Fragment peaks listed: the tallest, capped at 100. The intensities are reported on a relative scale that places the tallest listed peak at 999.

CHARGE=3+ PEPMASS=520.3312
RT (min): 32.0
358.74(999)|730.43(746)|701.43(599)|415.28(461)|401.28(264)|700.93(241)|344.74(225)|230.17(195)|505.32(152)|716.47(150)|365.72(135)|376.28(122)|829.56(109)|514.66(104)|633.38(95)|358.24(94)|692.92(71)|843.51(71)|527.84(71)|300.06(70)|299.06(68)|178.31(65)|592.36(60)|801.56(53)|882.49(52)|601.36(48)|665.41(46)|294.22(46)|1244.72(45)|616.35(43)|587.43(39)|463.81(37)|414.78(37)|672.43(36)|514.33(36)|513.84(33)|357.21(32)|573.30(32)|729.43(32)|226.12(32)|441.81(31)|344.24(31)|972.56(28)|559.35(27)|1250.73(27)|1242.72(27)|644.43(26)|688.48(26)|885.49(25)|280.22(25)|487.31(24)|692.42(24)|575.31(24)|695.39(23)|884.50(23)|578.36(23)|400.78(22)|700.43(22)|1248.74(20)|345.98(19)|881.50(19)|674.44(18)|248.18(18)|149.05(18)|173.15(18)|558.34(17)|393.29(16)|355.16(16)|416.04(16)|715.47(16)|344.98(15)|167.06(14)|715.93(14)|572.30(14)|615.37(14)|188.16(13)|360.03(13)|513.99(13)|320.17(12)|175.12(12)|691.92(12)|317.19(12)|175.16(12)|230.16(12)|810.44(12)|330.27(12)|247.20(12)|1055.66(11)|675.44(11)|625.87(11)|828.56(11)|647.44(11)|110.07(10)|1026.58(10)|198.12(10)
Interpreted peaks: 198.12 is internal-PQ-CO; 226.12 is internal-PQ; 230.17 is intact tag; 294.22 is b1^2+; 317.19 is y3^2+; 355.16 is internal-PQE; 357.21 is y4-NH3^2+; 358.74 is b2^2+; 365.72 is y4^2+; 376.28 is y1; 415.28 is b3^2+; 463.81 is b4^2+; 487.31 is y2-H2O; 505.32 is y2; 514.33 is parent-H2O^3+; 514.66 is parent-NH3^3+; 527.84 is b5^2+; 587.43 is b1; 592.36 is b6^2+; 615.37 is y3-H2O; 616.35 is y3-NH3; 633.38 is y3; 688.48 is a2; 716.47 is b2; 730.43 is y4; 801.56 is a3; 829.56 is b3; 843.51 is y5; 972.56 is y6
Sequence: (tmt)-K(tmt)EIPQEK(tmt) (prob. 99%)
Modified residues: a TMT 6/10/11-plex tag on the N-terminus, a TMT 6/10/11-plex tag on K1 and a TMT 6/10/11-plex tag on K7 | Molecular formula: C62[13C]12H126N13[15N]3O19 | Calculated mass: 1557.9699 Da | Cleavages seen: 6 of 6 | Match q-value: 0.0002 | Precursor neutral mass: 1557.972 Da

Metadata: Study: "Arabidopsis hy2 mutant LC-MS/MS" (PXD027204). In terms of species, the sample is from Arabidopsis thaliana. The sample: strain: Col-4; material: seedlings; genotype: wild type; medium: half-strength Murashige and Skoog, 1% sucrose, agar; fraction: 5. Peptides were generated by digestion with trypsin. Instrument = Orbitrap Fusion Lumos; fragmentation = HCD.